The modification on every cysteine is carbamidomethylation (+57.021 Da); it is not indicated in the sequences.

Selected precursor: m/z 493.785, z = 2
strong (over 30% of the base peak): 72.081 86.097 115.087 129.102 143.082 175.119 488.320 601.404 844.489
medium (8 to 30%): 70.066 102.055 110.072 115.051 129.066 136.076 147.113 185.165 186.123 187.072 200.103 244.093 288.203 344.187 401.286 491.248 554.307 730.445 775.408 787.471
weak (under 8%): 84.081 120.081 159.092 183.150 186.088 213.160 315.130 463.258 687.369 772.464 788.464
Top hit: AAGGELSLLR [0.99]
Modified residues: none
Theoretical neutral mass: 985.5556 Da
Intensity explained: 70%
Bonds covered: 8 of 9
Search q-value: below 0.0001
From protein: Deazaflavin-dependent nitroreductase (FRAAL5133, Q0RFH0)
Protein's organism: Frankia alni
Measured neutral mass: 985.555 Da
Order taken from the database: none
Explained peaks: 175.12 [y1]; 288.20 [y2]; 401.29 [y3]; 488.32 [y4]; 601.40 [y5]; 730.45 [y6]; 787.47 [y7]; 844.49 [y8]; 143.08 [b2]; 200.10 [b3]; 115.09 [a2]; 115.05 [int GG]; 129.07 [int AG]; 186.09 [int AGG]; 187.07 [int GE]; 244.09 [int GGE]; 315.13 [int AGGE]; 86.10 [immonium L/I]; 102.06 [immonium E]

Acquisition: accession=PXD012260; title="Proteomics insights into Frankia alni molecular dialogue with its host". Biological source: Frankia alni ACN14a. Recorded for this sample: strain: ACN14a. Proteins were subjected to digestion with trypsin. Measurements were performed with Q Exactive as the instrument.